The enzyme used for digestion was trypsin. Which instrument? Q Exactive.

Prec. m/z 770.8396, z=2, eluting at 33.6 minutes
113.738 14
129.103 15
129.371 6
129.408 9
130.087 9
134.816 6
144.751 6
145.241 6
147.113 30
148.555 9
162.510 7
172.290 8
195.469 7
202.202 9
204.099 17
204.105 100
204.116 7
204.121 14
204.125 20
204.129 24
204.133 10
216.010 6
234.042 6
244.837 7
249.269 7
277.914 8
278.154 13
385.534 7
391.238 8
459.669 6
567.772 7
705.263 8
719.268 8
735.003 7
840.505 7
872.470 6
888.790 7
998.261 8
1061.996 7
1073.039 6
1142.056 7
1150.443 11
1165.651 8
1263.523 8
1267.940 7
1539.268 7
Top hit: REC[+57.0215]SGDASESALMK (90%)
Modified residues: carbamidomethylation on C3
Chemical formula: C59H101N19O25S2
Monoisotopic mass: 1539.6657 Da
Precursor error: -0.7 ppm
Matched intensity: 20%
Bond coverage: 4 of 13
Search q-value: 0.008
Observed mass: 1539.665 Da
Annotation: {"129.103": "y1-H2O", "130.087": "y1-NH3", "147.113": "y1", "278.154": "y2", "391.238": "y3", "705.263": "b6", "1150.443": "b11", "1263.523": "b12"}